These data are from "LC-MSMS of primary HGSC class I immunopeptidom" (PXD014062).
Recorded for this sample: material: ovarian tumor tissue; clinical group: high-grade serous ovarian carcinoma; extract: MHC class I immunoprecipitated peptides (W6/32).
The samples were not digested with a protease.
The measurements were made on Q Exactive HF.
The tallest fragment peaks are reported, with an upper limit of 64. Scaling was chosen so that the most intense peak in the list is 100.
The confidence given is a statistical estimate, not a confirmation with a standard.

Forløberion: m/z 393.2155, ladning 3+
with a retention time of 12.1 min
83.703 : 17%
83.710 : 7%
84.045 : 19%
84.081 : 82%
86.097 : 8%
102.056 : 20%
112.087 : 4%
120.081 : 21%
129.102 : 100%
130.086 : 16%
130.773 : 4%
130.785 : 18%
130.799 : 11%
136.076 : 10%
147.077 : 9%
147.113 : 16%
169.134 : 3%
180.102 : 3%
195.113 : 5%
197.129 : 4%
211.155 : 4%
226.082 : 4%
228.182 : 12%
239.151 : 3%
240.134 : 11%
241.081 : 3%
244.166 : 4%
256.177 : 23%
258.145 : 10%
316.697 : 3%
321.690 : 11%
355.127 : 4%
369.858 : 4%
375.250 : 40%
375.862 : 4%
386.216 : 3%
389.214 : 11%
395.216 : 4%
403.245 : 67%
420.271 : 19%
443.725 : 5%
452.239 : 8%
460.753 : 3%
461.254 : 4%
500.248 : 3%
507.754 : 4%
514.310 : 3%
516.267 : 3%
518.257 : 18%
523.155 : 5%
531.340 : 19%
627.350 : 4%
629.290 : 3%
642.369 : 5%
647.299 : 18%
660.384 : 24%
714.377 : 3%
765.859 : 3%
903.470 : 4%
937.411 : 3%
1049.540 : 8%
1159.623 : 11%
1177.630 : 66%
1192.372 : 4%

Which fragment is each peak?
147.113  y1 +K
389.214  y3 +NQ
195.113  y3^2
518.257  y4 +E
647.299  y5 +E
256.177  b2 +RV
403.245  b3 +F
531.340  b4 +K
660.384  b5 +E
395.216  b6^2 +E
903.470  b7 +N
452.239  b7^2
516.267  b8^2 +Q
129.102  y1-H2O
130.086  y1-NH3
258.145  y2-NH3
500.248  y4-H2O
629.290  y5-H2O
239.151  b2-NH3
386.216  b3-NH3
514.310  b4-NH3
642.369  b5-H2O
321.690  b5-H2O^2
443.725  b7-NH3^2
507.754  b8-NH3^2
228.182  a2
375.250  a3
1177.630  prec
84.045  E-H2O immonium
84.081  K-NH3 immonium
102.056  E immonium
112.087  R-NH3 immonium
120.081  F immonium

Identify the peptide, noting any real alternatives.
* RVFKEENQK (99%)

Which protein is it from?
Bcl-2-associated transcription factor 1 (BCLAF1, Q9NYF8), residues 673 to 681.

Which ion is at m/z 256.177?
m/z: 256.177 | Ion: b2 | Description: the first 2 residues (RV), charge 1+

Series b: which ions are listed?
b2, b3, b4, b5, b6, b7 and b8.

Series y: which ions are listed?
y1, y3, y4 and y5.